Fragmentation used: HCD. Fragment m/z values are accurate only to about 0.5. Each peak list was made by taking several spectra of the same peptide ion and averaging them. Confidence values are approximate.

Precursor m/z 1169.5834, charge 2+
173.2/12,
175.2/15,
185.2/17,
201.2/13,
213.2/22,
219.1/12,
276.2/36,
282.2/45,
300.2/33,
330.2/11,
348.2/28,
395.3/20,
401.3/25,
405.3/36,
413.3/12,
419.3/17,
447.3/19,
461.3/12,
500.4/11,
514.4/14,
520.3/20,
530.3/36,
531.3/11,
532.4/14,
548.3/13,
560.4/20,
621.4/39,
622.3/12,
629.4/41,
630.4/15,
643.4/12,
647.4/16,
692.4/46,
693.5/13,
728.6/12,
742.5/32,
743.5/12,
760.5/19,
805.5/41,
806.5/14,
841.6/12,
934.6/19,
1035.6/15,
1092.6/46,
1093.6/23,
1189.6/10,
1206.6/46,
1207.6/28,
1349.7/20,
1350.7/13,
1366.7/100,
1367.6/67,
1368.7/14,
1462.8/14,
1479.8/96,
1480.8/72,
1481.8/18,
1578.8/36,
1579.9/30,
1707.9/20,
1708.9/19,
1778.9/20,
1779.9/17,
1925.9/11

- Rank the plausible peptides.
  IVSIFAEVLC(+57.02)NGTELATDETR (prob. 0.99)

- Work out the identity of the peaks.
  175.2 y1, 185.2 a2, 213.2 b2, 276.2 y2, 282.2 b3-H2O, 300.2 b3, 395.3 b4-H2O, 405.3 y3, 413.3 b4, 520.3 y4, 532.4 a5, 560.4 b5, 621.4 y5, 622.3 y5 13C, 692.4 y6, 693.5 y6 13C, 742.5 b7-H2O, 743.5 b7-H2O 13C, 760.5 b7, 805.5 y7, 806.5 y7 13C, 841.6 b8-H2O, 934.6 y8, 1035.6 y9, 1092.6 y10, 1093.6 y10 13C, 1189.6 y11-NH3, 1206.6 y11, 1207.6 y11 13C, 1349.7 y12-NH3, 1350.7 y12-NH3 13C, 1366.7 y12, 1367.6 y12 13C, 1462.8 y13-NH3, 1479.8 y13, 1480.8 y13 13C, 1578.8 y14, 1579.9 y14 13C, 1707.9 y15, 1708.9 y15 13C, 1778.9 y16, 1779.9 y16 13C, 1925.9 y17

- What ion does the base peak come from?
  m/z 1366.7 is labelled y12, which refers to the last 12 residues (CNGTELATDETR), charge 1+.